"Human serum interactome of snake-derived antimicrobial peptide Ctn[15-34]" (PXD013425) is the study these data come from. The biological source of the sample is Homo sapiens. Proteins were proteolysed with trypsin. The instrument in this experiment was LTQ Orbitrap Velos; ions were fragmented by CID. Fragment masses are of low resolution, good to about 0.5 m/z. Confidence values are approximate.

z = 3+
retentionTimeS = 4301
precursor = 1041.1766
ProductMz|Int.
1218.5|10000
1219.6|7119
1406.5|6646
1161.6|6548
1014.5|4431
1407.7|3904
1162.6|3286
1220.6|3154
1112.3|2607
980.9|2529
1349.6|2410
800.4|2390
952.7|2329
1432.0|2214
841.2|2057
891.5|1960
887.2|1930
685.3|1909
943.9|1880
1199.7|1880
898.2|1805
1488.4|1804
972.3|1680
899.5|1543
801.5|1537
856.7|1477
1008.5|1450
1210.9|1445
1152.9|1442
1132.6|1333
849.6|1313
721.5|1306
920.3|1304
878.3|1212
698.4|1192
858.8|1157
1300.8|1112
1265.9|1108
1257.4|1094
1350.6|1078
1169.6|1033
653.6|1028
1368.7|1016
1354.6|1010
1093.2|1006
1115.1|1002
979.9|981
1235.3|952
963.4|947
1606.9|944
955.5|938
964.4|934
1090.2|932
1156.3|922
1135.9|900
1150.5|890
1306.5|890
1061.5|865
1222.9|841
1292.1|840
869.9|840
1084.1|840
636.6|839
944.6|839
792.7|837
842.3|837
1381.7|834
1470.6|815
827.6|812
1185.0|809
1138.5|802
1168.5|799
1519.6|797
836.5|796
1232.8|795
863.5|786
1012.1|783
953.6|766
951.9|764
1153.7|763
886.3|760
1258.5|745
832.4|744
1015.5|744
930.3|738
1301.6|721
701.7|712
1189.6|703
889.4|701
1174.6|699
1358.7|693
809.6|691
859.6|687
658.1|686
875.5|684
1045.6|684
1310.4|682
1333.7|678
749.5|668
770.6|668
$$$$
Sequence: NVKENIQDNISLFSLGMGFDVDYDFLK
Reliability: confident
Elemental formula: C141H213N33O45S; Calculated monoisotopic mass: 3120.5114 Da; Precursor error: -1.1 ppm; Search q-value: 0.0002
Fragment matches:
1218.5 y10
1219.6 y10 M+1
1406.5 y12
1161.6 y9 or b21^2+
1014.5 y8
1407.7 y12 M+1
1112.3 b20^2+
980.9 b18^2+
1349.6 y11
800.4 y6
952.7 b17^2+
1432.0 b25^2+
887.2 b16^2+
685.3 y5
1488.4 b26^2+
899.5 y7
801.5 y6 M+1
849.6 b15-H2O^2+
698.4 b6
858.8 b15^2+
1300.8 b23^2+
1350.6 y11 M+1
1368.7 b12
1606.9 y14
1168.5 b10
1519.6 y13
1015.5 y8 M+1
1045.6 b19-H2O^2+
749.5 b13-H2O^2+